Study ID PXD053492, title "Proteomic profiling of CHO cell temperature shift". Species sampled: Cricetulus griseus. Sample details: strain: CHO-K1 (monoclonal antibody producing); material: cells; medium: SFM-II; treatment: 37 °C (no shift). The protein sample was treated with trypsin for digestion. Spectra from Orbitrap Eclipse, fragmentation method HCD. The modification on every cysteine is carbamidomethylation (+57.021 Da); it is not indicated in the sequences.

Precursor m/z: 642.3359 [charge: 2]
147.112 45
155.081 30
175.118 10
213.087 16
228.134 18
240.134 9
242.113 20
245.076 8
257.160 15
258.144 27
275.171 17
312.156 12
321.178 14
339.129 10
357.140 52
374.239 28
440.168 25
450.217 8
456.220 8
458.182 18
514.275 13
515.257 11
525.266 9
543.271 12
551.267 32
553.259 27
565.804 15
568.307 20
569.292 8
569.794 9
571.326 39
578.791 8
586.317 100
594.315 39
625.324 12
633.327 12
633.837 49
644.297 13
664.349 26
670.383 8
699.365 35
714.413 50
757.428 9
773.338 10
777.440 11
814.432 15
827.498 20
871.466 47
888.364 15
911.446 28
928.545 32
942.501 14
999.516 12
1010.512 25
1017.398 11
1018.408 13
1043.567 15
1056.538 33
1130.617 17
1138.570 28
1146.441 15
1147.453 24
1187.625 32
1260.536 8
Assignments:
y(1) +R	175.12
y(5)	571.33
y(6) +V	670.38
y(7) +S	757.43
y(8) +G	814.43
y(9) +G	871.47
y(10) +A	942.50
y(11) +G	999.52
y(12) +G	1056.54
b(2) +IN	228.13
a(3)	257.16
p-H2O²⁺	633.33
p-NH3²⁺	633.84
What it could be: {"INGGAGGSVPGIER": "almost certain"}
Molecular formula: C53H90N18O19 | Calculated mass: 1282.6630 Da | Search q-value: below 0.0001 | Protein's organism: Cricetulus griseus | Neutral mass: 1282.657 Da | Order taken from the database: I1-N2, P10-E13